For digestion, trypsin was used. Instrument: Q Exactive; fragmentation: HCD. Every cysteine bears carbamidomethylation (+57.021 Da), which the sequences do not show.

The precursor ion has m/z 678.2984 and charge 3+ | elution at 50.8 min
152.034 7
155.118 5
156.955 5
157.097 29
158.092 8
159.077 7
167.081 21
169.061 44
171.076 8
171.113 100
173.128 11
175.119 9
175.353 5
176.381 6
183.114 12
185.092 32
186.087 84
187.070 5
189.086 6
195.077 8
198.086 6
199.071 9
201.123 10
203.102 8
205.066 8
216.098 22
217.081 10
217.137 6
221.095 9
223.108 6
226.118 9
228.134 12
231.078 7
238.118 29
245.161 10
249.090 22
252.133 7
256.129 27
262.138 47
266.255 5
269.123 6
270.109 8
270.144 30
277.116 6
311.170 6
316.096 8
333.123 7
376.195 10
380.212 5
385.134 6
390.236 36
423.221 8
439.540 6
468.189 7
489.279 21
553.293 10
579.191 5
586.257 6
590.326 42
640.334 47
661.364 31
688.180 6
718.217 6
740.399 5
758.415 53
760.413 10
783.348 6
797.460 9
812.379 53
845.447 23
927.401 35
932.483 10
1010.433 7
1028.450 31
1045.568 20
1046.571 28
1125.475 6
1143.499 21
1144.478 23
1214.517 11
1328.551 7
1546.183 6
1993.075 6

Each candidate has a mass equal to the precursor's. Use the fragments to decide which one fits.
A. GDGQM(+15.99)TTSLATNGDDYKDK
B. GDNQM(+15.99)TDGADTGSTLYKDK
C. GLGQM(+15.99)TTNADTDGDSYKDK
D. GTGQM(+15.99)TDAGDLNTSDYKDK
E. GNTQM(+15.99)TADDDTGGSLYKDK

C, namely GLGQM(+15.99)TTNADTDGDSYKDK. b and y ions matched in the spectrum: 4 for A, 3 for B, 12 for C, 5 for D and 3 for E.

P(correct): 99%
Matched peaks:
262.14: y2
390.24: y3
553.29: y4
640.33: y5
812.38: y7
927.40: y8
1028.45: y9
1143.50: y10
1214.52: y11
1328.55: y12
171.11: b2
228.13: b3
1010.43: y9-H2O
1125.48: y10-H2O
586.26: b6-H2O
333.12: int. GQM(+15.99)